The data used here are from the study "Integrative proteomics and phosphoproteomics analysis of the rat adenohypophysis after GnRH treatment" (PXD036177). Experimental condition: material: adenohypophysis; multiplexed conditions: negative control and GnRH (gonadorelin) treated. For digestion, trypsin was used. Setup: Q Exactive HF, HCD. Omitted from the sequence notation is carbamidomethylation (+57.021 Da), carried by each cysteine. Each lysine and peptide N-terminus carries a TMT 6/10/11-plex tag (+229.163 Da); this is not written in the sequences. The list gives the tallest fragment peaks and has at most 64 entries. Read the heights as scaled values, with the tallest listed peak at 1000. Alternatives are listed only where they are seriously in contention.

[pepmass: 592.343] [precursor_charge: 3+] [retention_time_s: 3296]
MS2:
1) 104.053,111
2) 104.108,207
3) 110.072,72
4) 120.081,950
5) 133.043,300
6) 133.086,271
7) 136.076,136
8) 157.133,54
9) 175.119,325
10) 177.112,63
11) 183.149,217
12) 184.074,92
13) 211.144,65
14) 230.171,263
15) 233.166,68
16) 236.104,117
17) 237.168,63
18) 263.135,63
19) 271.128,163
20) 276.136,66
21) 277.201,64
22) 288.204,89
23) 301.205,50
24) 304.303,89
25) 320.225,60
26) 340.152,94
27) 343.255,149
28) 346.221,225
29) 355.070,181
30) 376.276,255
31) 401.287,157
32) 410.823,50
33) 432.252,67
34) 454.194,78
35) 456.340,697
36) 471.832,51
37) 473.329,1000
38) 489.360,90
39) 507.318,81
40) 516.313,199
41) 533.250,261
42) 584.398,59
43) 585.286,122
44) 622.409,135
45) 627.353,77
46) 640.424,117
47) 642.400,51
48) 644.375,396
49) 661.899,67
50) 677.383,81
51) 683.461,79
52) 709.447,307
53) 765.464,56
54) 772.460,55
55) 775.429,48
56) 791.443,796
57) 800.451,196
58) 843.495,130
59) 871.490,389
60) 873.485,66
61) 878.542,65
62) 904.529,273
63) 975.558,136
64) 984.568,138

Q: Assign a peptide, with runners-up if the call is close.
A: LLPSCALFQDLIR
How sure: near certain
Other contenders: none

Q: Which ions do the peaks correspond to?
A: Imm-F at 120.081, Imm-C(cam) at 133.043, y1 at 175.119, int. LP-28 at 183.149, int. LP at 211.144, intact tag at 230.171, int. FQ at 276.136, y2 at 288.204, b1 at 343.255, y3 at 401.287, b2 at 456.340, y4 at 516.313, b4-18 at 622.409, y5-17 at 627.353, b4 at 640.424, y5 at 644.375, a5 at 772.460, y6 at 791.443, b5 at 800.451, a6 at 843.495, b6 at 871.490, y7 at 904.529, y8 at 975.558, b7 at 984.568

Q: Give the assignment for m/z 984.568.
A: Peak m/z 984.568 -> b7: the first 7 residues (LLPSCAL), charge 1+.